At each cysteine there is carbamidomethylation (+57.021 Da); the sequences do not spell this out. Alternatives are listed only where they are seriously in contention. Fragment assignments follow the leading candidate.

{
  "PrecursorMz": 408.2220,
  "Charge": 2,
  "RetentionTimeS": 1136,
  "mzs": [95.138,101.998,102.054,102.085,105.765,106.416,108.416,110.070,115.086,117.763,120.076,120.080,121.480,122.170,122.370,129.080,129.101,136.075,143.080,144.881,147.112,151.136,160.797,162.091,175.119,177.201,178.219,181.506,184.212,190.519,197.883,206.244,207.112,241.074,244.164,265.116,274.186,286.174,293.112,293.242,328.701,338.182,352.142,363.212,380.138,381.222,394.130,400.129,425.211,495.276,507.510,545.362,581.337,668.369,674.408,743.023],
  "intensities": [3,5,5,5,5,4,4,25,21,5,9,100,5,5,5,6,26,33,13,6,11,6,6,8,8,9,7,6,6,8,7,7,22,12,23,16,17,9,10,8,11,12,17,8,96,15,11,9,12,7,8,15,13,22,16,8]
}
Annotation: y1 at 147.112 | y2 at 244.164 | y3 at 381.222 | y5 at 581.337 | y6 at 668.369 | y1-H2O at 129.101 | y3-H2O at 363.212 | a2 at 207.112 | internal TVH at 338.182 | internal STVH at 425.211 | H immonium at 110.070 | F immonium at 120.080
Candidate sequences:
1) FSTVHPK	probable, 95%
Formula: C38H58N10O10
Monoisotopic mass: 814.4337 Da
Error: -5.3 ppm
Matched intensity: 37%
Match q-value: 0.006
Protein: Amino acid permease-associated region (Fjoh_2130, A5FI07)
Protein positions: 387-393

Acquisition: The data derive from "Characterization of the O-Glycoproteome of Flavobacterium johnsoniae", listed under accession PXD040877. The sample analysed here came from Flavobacterium johnsoniae UW101. Proteolytic enzyme: trypsin. The mass spectrometer was Orbitrap Fusion Lumos.